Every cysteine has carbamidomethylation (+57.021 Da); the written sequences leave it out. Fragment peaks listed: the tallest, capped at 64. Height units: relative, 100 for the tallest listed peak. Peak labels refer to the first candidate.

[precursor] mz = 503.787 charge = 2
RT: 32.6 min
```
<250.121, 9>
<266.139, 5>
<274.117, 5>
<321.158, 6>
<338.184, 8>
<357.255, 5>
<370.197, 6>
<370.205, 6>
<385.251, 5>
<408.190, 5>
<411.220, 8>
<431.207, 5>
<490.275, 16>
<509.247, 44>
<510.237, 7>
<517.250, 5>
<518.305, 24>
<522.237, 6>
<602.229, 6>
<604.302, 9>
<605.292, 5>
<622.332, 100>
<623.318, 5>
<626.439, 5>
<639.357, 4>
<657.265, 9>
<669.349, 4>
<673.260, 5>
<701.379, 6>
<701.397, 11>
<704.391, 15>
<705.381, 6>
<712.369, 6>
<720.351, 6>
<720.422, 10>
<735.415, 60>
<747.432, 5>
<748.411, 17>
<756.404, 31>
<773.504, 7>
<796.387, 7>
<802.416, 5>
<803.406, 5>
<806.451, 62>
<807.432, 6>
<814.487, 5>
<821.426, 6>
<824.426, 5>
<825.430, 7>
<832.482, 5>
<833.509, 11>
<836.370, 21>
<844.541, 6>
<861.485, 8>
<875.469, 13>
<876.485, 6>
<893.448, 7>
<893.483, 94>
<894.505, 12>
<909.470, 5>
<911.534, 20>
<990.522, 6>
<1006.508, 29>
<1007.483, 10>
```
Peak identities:
- y2-NH3, 321.158
- y2, 338.184
- y4, 509.247
- y5, 622.332
- y6, 735.415
- y7, 806.451
- y8-H2O, 875.469
- y8, 893.483
Sequence: ISAIIGNYR
Confidence in the match: 99%
Competing matches: none in contention
Modified residues: none; Formula: C45H75N13O13; Calculated mass: 1005.5607 Da; Explained intensity: 45%; Bonds covered: 6 of 8; Precursor neutral mass: 1005.559 Da; Order not shown by the fragments: G6-N7, Y8-R9

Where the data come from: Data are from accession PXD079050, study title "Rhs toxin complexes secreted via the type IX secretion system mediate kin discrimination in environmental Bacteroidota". This sample is of Chryseobacterium nematophagum origin. Experimental condition: material: culture supernatant (secreted proteins); time: overnight culture; extract: TCA precipitation. Cleavage enzyme: trypsin. The instrument used was timsTOF HT.